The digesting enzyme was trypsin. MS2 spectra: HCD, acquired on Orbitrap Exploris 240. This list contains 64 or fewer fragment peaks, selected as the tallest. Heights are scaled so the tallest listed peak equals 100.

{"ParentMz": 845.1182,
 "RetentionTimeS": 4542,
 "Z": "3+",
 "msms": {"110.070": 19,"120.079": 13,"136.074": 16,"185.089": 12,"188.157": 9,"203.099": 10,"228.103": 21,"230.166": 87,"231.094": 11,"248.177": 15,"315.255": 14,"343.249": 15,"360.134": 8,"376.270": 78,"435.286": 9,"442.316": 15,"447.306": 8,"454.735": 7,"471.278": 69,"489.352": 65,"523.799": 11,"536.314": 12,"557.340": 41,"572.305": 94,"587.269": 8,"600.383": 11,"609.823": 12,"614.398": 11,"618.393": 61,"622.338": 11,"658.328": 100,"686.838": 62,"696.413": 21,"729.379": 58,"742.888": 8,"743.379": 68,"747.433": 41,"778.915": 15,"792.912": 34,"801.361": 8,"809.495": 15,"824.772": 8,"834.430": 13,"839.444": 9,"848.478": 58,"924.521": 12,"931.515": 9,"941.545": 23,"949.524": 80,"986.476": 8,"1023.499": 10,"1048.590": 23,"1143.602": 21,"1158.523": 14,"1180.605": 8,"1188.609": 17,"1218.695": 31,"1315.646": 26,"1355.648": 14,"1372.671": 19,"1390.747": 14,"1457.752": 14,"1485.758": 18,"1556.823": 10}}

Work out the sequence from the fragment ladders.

For precursor m/z 845.1182 and charge 3+: neutral mass 2532.333 Da.

y ions: C-terminus first, starting mass water plus a proton (19.018):
y1 376.270: +357.252 = K(+229.16)
y2 489.352: +113.082 = L/I
y3 618.393: +129.041 = E
y4 747.433: +129.040 = E
y5 848.478: +101.045 = T
y6 949.524: +101.046 = T
y7 1048.590: +99.066 = V
y9 1218.695: +170.105 = a gap, perhaps A + V, or G + L/I
y11 1390.747: +172.052 = a gap, perhaps D + G
Interval from the last y ion to the full peptide (MH+): 1142.59 = an unassigned stretch

In the b series, reading runs from the N-terminus and begins at a proton (1.007):
b1 343.249: +342.242 = L/I with the terminal +229.16
b2 442.316: +99.067 = V
b3 557.340: +115.024 = D
b(n) 941.545: +384.205 = an unassigned stretch
b(n) 1143.602: +202.057 = a gap, perhaps D + S
b(n) 1315.646: +172.044 = a gap, perhaps D + G
b(n) 1372.671: +57.025 = G
b(n) 1485.758: +113.087 = L/I

Putting the steps together: (tmt)-LVD[gap 384.205][gap 202.057][gap 172.044]GLVTTEELK(tmt). This is not a full sequence. Leu and Ile weigh the same, so both are written L.

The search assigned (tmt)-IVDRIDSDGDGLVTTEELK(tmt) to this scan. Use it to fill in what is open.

384.205 Da is RID, whose residues add up to 384.212.
202.057 Da is SD, whose residues add up to 202.059.
172.044 Da is GD, whose residues add up to 172.048.
Total: 2532.369 Da calculated, 2532.333 Da from the precursor.

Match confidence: 0.99
Ions assigned: 376.270 -> y(1), 489.352 -> y(2), 618.393 -> y(3), 747.433 -> y(4), 848.478 -> y(5), 949.524 -> y(6), 1048.590 -> y(7), 1218.695 -> y(9), 1390.747 -> y(11), 343.249 -> b(1), 442.316 -> b(2), 557.340 -> b(3), 941.545 -> b(6), 471.278 -> b(6) 2+, 1143.602 -> b(8), 572.305 -> b(8) 2+, 1315.646 -> b(10), 658.328 -> b(10) 2+, 1372.671 -> b(11), 686.838 -> b(11) 2+, 1485.758 -> b(12), 743.379 -> b(12) 2+, 792.912 -> b(13) 2+, 600.383 -> y(3)-H2O, 931.515 -> y(6)-H2O, 696.413 -> b(4)-NH3, 809.495 -> b(5)-NH3, 924.521 -> b(6)-NH3, 1355.648 -> b(11)-NH3, 834.430 -> b(14)-H2O 2+, 315.255 -> a(1), 1457.752 -> a(12), 839.444 -> prec-NH3 3+, 185.089 -> int. TT-H2O, 203.099 -> int. TT, 231.094 -> int. TE, 360.134 -> int. TEE, 230.166 -> intact tag